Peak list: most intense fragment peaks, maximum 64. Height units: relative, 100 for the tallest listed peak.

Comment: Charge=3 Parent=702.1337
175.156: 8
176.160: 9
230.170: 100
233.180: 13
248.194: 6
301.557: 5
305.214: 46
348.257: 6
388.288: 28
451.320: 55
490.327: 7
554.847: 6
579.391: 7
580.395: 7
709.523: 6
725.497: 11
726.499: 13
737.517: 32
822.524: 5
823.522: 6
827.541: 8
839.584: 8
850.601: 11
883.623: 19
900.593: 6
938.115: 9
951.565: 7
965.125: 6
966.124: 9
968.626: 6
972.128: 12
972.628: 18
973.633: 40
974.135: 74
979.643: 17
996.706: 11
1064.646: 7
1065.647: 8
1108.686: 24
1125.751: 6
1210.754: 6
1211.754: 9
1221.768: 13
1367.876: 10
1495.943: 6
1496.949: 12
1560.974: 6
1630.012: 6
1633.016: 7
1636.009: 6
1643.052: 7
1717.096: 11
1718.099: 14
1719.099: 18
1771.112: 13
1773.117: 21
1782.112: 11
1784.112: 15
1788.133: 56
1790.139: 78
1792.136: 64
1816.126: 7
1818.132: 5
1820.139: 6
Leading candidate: (tmtpro)-K(tmtpro)LEEIK(tmtpro)K(tmtpro)
Chance of being right: 0.50
Alternative assignments: (tmtpro)-K(tmtpro)IEELK(tmtpro)K(tmtpro) (prob. 0.50)
Peak labels for the leading candidate:
- y1, 451.320
- y2, 883.623
- y3, 996.706
- y4, 1125.751
- y6, 1367.876
- b1, 737.517
- b2, 850.601
- b3, 979.643
- b3^2, 490.327
- b4, 1108.686
- b4^2, 554.847
- b5, 1221.768
- b6^2, 827.541
- a1, 709.523
- whole tag, 305.214

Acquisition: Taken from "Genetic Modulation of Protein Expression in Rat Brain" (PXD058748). The sample comes from Rattus norvegicus. Sample conditions: material: whole brain. The proteins underwent trypsin digestion. The fragmentation method was HCD, and the measurements were made on Orbitrap Fusion.